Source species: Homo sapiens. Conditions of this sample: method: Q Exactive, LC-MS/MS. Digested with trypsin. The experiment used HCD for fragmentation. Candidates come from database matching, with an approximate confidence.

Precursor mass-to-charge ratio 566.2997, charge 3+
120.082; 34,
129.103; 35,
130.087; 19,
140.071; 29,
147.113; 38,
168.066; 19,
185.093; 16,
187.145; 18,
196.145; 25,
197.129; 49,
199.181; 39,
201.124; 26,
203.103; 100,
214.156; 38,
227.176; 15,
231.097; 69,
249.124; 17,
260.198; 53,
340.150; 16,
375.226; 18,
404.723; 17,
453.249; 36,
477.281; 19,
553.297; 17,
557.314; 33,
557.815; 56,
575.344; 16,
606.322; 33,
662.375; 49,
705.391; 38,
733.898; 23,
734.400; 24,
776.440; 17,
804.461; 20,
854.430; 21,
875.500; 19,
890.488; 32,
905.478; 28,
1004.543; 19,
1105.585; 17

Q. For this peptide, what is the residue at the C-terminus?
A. Lysine (K)

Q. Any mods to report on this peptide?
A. The answer is no.

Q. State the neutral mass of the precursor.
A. Mass (neutral) 1695.877 Da, computed as (m/z − 1.00728) × 3.

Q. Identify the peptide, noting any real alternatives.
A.
1) TEFTLTEAVVESSRK (prob. 99%)

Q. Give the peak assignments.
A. 147.113 [y1 +K]; 477.281 [y4 +SSR]; 606.322 [y5 +E]; 705.391 [y6 +V]; 804.461 [y7 +V]; 875.500 [y8 +A]; 1004.543 [y9 +E]; 1105.585 [y10 +T]; 553.297 [y10^2]; 733.898 [y13^2 +FTL]; 231.097 [b2 +TE]; 129.103 [y1-H2O]; 130.087 [y1-NH3]; 203.103 [a2]; 120.082 [Imm-F]; 734.400 [y13^2 13C]

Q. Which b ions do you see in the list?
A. b2.

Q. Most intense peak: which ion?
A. What appears at m/z 203.103 is a2, namely the first 2 residues (TE), charge 1+, minus CO.

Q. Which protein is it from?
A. Telomeric repeat-binding factor 2 (TERF2, Q15554), residues 183 to 197.